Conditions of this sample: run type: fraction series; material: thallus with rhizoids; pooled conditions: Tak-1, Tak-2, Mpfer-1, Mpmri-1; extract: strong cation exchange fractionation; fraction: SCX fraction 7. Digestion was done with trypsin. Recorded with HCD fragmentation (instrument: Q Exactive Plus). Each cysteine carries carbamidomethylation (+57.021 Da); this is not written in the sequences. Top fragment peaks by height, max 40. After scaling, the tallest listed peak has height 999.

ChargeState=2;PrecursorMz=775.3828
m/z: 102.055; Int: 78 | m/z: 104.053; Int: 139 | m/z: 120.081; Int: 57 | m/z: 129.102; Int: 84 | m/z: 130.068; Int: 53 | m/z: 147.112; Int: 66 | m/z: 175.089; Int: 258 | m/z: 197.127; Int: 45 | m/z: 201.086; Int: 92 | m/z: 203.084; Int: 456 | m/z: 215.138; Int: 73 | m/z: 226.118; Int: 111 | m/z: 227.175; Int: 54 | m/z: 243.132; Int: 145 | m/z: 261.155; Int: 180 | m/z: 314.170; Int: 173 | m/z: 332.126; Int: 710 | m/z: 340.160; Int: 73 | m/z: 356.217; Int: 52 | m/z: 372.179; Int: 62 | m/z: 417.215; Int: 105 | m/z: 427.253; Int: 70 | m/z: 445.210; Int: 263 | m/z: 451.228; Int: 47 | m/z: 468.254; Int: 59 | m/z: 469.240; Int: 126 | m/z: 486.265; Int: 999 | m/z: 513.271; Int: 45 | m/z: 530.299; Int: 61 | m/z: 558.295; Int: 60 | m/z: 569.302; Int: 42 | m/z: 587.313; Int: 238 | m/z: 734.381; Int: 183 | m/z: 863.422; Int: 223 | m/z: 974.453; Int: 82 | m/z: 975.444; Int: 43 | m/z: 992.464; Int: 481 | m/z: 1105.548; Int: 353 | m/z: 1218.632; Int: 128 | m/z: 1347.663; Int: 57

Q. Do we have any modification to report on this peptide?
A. No, none to report.

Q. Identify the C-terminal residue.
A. Lysine, symbol K.

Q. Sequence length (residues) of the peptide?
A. It contains 13 residues.

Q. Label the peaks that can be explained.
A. 147.112 -> y1 +K; 261.155 -> y2 +N; 486.265 -> y4 +PQ; 587.313 -> y5 +T; 734.381 -> y6 +F; 863.422 -> y7 +E; 992.464 -> y8 +E; 1105.548 -> y9 +L; 1218.632 -> y10 +L; 1347.663 -> y11 +E; 203.084 -> b2 +MA; 332.126 -> b3 +E; 445.210 -> b4 +L; 558.295 -> b5 +L; 129.102 -> y1-H2O; 468.254 -> y4-H2O; 469.240 -> y4-NH3; 569.302 -> y5-H2O; 974.453 -> y8-H2O; 975.444 -> y8-NH3; 175.089 -> a2; 417.215 -> a4; 530.299 -> a5; 201.086 -> int. AE; 215.138 -> int. EL-CO; 226.118 -> int. PQ; 227.175 -> int. LL; 243.132 -> int. EL; 314.170 -> int. AEL; 340.160 -> int. PQN; 356.217 -> int. ELL; 427.253 -> int. AELL; 102.055 -> E immonium; 104.053 -> M immonium; 120.081 -> F immonium

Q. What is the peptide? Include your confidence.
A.
1. MAELLEEFTPQNK (0.99)

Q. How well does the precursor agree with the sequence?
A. m/z calculated: 775.3820. Resulting error: +1.1 ppm.

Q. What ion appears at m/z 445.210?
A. Peak at m/z 445.210, assigned b4: the first 4 residues (MAEL), charge 1+.